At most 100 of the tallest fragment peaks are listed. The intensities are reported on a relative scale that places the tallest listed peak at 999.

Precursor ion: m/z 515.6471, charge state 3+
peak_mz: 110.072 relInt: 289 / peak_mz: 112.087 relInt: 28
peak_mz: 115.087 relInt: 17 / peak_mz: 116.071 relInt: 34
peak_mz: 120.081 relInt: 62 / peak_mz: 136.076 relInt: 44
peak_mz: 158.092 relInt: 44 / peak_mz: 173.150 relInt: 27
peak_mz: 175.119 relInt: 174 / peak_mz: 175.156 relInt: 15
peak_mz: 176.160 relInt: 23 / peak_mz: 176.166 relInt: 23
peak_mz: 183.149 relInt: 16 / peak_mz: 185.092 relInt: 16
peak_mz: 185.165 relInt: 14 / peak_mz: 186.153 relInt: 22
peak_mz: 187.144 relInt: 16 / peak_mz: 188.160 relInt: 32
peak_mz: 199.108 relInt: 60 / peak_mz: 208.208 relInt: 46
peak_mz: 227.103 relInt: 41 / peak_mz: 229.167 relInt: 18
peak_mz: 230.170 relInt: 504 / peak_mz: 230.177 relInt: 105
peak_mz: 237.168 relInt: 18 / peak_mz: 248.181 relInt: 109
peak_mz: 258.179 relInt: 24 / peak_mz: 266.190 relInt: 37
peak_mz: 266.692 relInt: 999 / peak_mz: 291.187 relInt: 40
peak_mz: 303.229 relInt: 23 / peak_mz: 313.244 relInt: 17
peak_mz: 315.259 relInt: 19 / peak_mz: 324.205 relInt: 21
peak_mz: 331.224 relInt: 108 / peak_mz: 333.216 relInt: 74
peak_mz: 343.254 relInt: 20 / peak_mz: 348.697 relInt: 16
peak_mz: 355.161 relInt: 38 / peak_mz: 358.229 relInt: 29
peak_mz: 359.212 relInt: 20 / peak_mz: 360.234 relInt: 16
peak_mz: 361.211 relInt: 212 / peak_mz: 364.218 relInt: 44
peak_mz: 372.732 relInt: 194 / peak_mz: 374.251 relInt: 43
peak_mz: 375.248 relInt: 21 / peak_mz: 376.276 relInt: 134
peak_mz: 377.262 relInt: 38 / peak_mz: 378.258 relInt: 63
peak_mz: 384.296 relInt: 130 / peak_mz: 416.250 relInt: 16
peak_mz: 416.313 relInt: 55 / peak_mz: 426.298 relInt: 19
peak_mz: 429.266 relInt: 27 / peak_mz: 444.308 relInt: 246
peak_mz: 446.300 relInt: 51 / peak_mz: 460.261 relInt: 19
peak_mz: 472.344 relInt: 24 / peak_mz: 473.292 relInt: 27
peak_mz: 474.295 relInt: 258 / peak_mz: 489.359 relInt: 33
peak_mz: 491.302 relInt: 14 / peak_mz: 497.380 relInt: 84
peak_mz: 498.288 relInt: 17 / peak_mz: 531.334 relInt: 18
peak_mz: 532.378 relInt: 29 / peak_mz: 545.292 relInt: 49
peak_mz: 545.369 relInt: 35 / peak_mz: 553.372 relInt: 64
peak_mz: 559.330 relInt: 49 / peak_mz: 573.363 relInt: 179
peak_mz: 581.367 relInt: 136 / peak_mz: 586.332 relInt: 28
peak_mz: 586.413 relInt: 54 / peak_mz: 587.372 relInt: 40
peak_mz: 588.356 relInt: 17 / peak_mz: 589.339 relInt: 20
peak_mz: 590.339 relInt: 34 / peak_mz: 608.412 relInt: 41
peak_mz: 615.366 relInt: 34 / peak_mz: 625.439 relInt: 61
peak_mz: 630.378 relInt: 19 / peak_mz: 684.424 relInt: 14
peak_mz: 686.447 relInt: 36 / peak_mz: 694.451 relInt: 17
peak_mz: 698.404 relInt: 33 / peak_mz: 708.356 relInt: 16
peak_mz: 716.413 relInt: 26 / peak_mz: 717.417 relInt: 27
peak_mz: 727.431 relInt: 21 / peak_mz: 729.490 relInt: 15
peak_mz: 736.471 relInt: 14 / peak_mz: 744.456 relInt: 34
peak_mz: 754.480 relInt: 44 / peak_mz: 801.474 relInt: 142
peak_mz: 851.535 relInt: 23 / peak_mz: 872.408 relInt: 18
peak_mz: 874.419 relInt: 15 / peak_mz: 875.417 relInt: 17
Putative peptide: [TMT6plex]-MLVIDPDK[TMT6plex]R
Match confidence: high, 99%
Mods: a TMT 6/10/11-plex tag on the N-terminus and a TMT 6/10/11-plex tag on K8; Elemental formula: C63[13C]8H123N15[15N]2O18S; Theoretical neutral mass: 1543.9162 Da; Source protein: Mitogen-activated protein kinase 9 (MAPK9, P45984); Protein positions: 301-309; Order not fixed by the main ion series: none
Peak identities: 112.09 is Imm-R-NH3, 158.09 is y(1)-NH3, 175.12 is y(1), 230.17 is cleaved tag, 258.18 is y(2)-NH3²⁺, 266.69 is y(2)²⁺, 324.21 is y(3)²⁺, 333.22 is a(1), 361.21 is b(1), 364.22 is y(4)-NH3²⁺, 372.73 is y(4)²⁺, 446.30 is a(2), 474.30 is b(2), 532.38 is y(2), 545.37 is a(3), 573.36 is b(3), 630.38 is y(3)-NH3, 686.45 is b(4), 727.43 is y(4)-NH3, 744.46 is y(4), 801.47 is b(5)

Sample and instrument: Source organism: Homo sapiens. Sample conditions: run type: fraction series; material: cells; fraction: 6. Digestion was done with trypsin. The peptide ions were fragmented by HCD; the mass spectrometer was Q Exactive HF.